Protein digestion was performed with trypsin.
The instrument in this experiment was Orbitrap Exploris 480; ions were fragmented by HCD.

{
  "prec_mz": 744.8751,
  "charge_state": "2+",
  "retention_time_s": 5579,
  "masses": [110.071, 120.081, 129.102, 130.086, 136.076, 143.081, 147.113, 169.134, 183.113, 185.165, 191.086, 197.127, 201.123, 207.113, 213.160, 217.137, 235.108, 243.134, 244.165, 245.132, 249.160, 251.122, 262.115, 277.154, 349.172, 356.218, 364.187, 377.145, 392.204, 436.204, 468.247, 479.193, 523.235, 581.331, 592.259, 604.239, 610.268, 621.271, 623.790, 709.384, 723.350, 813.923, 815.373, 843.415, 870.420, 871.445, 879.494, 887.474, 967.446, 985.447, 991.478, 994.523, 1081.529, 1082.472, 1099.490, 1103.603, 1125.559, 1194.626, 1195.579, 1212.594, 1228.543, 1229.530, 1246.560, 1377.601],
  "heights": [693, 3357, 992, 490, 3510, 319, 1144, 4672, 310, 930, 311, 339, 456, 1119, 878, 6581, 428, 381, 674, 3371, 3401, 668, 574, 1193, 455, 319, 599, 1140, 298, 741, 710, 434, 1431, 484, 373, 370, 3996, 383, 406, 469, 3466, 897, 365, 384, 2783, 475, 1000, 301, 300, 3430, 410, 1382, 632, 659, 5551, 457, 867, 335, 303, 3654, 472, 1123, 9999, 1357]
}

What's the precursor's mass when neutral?
By the relation M = (m/z − 1.00728) × 2, M is 1487.736 Da.

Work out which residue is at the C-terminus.
K, lysine.

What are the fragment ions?
120.08 = imm F; 129.10 = y1-H2O; 130.09 = y1-NH3; 136.08 = imm Y; 147.11 = y1; 249.16 = a2; 277.15 = b2; 364.19 = b3; 468.25 = y4; 581.33 = y5; 709.38 = y6; 879.49 = y8; 994.52 = y9; 1125.56 = y10; 1195.58 = b11; 1212.59 = y11

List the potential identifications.
YLSMDGLQISSFK
Probability correct: 0.99